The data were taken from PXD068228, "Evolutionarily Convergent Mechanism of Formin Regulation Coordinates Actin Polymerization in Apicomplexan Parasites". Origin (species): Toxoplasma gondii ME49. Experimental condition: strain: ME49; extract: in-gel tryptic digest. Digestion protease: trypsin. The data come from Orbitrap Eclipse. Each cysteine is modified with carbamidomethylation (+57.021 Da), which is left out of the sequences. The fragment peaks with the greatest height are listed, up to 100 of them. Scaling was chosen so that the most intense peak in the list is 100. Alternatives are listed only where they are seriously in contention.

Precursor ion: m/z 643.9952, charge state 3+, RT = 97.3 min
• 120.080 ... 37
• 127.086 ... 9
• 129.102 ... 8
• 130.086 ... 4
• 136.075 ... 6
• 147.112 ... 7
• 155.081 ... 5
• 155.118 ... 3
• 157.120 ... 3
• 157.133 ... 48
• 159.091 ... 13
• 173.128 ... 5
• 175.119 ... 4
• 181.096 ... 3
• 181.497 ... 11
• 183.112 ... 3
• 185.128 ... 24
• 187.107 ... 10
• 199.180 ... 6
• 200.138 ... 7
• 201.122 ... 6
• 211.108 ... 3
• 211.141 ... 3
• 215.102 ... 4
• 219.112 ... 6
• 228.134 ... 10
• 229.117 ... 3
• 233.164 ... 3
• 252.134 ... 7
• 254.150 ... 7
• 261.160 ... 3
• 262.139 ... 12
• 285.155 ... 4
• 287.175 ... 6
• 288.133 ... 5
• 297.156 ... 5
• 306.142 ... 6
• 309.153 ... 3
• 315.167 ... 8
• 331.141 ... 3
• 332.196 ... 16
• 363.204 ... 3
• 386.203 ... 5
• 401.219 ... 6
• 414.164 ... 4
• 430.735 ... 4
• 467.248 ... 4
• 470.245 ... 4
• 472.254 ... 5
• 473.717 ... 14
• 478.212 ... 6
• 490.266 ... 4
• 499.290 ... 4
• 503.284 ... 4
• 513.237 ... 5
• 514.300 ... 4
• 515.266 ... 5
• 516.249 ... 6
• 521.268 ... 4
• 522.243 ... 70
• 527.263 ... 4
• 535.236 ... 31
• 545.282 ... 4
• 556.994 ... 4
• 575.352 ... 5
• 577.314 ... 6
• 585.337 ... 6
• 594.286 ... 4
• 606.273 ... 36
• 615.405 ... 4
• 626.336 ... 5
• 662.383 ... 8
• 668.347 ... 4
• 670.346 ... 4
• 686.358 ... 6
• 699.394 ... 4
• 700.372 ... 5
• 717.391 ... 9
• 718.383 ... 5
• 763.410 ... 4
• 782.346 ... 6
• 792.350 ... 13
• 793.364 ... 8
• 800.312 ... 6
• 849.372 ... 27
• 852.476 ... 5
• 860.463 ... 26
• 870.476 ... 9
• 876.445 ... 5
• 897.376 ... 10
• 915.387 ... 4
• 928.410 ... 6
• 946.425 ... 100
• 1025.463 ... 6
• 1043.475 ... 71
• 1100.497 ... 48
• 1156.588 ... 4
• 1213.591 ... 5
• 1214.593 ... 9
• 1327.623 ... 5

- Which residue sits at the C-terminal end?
  It is lysine (K).

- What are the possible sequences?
  ALFASLNLGPPGWAGSEDK
Estimated confidence: very strong

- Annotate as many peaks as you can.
  147.112 is y1, 262.139 is y2, 478.212 is y4, 535.236 is y5, 606.273 is y6, 792.350 is y7, 849.372 is y8, 946.425 is y9, 473.717 is y9^2, 1043.475 is y10, 522.243 is y10^2, 1100.497 is y11, 1213.591 is y12, 1327.623 is y13, 185.128 is b2, 332.196 is b3, 490.266 is b5, 717.391 is b7, 129.102 is y1-18, 130.086 is y1-17, 928.410 is y9-18, 1025.463 is y10-18, 513.237 is y10-18^2, 472.254 is b5-18, 585.337 is b6-18, 700.372 is b7-17, 870.476 is b9-17, 157.133 is a2, 127.086 is internal GP-28, 155.081 is internal GP, 173.128 is internal SL-28, 183.112 is internal SL-18, 200.138 is internal LN-28, 201.122 is internal SL, 219.112 is internal FA, 228.134 is internal LN, 233.164 is internal LF-28, 252.134 is internal GPP, 261.160 is internal LF, 285.155 is internal NLG, 288.133 is internal FAS-18, 297.156 is internal SLN-18, 306.142 is internal FAS, 309.153 is internal GPPG, 315.167 is internal SLN, 386.203 is internal ASLN, 120.080 is F immonium, 159.091 is W immonium

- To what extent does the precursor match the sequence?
  The calculated m/z equals 643.9950; accordingly, the error equals +0.3 ppm.

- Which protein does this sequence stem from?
  Microtubule-binding protein (TGME49_249990, A0A125YQ73), residues 439 to 457.

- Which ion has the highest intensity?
  The identity of the m/z 946.425 peak is y9: the last 9 residues (PGWAGSEDK), charge 1+.